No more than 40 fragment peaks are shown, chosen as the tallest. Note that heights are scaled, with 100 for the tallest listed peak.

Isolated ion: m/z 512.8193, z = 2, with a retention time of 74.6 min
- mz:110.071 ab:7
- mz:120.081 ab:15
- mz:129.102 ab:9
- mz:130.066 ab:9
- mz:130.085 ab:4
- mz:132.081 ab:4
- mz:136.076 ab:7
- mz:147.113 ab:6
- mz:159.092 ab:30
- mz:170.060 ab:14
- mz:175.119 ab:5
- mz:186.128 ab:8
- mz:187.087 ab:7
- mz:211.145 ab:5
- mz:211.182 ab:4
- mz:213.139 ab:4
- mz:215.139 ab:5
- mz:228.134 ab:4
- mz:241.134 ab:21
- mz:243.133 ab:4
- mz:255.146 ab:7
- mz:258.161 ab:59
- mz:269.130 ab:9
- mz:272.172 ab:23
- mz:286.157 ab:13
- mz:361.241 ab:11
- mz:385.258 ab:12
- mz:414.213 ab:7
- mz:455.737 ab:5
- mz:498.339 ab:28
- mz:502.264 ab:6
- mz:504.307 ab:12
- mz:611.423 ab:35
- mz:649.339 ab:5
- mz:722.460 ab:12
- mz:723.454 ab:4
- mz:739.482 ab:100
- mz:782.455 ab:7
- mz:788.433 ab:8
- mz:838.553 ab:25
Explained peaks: y1 +R (175.119) | y2 +P (272.172) | y3 +I (385.258) | y4 +L (498.339) | y5 +L (611.423) | y6 +Q (739.482) | y7 +V (838.553) | b2 +WV (286.157) | b3 +Q (414.213) | y2-NH3 (255.146) | y6-NH3 (722.460) | a2 (258.161) | precursor-NH3++ (504.307) | int. IP (211.145) | int. VQ (228.134) | immonium W (159.092)
Rank 1: WVQLLIPR
Confidence in the match: 99%
Other possibilities: none
Modified residues: none; Chemical formula: C50H81N13O10; Calculated mass: 1023.6229 Da; Intensity explained: 67%; Bond coverage: 7 of 7; Protein match: Proteasome activator complex subunit 3 (Psme3, P61290); Position in protein: 139-146; Species: Mus musculus; Neutral mass: 1023.624 Da; Termini: one end was not made by the enzyme; Order not shown by the fragments: none

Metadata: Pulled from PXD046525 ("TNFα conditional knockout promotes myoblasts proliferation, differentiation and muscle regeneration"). The specimen is from Mus musculus. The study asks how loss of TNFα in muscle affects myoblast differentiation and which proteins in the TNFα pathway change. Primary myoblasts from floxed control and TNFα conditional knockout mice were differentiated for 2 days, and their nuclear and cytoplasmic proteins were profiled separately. Sample conditions: material: primary myoblasts; genotype: floxed control (Tnf flox); time: 2 days differentiation; extract: cytoplasmic protein fraction. Digestion was done with trypsin. The instrument in this experiment was Orbitrap Exploris 480; ions were fragmented by HCD.